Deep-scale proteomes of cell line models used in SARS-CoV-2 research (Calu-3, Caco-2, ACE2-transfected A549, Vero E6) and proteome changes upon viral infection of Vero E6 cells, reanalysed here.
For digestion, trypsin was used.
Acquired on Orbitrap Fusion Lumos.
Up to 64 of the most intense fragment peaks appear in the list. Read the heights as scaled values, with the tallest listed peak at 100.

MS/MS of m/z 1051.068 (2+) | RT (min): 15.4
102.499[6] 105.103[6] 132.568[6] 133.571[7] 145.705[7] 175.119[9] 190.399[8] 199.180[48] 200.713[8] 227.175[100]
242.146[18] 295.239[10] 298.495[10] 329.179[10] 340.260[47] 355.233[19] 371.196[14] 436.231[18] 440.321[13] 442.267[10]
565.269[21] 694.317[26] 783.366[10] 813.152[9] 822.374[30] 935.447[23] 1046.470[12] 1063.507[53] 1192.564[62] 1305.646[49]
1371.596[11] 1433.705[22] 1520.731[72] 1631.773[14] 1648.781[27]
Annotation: b2 at 227.18 | y12 at 1520.73 | y9 at 1192.56 | y8 at 1063.51 | y10 at 1305.65 | a2 at 199.18 | b3 at 340.26 | y6 at 822.37 | y13 at 1648.78 | y5 at 694.32 | y7 at 935.45 | y11 at 1433.71 | y4 at 565.27 | int LLQ at 355.23 | y3 at 436.23 | y13-NH3 at 1631.77 | int LQS at 329.18 | int LLQS at 442.27 | y1 at 175.12
Interpretation: LLLLQSQLEQLQEENFR [0.99]
Molecular formula: C93H153N25O30 | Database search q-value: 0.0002 | Observed mass: 2100.121 Da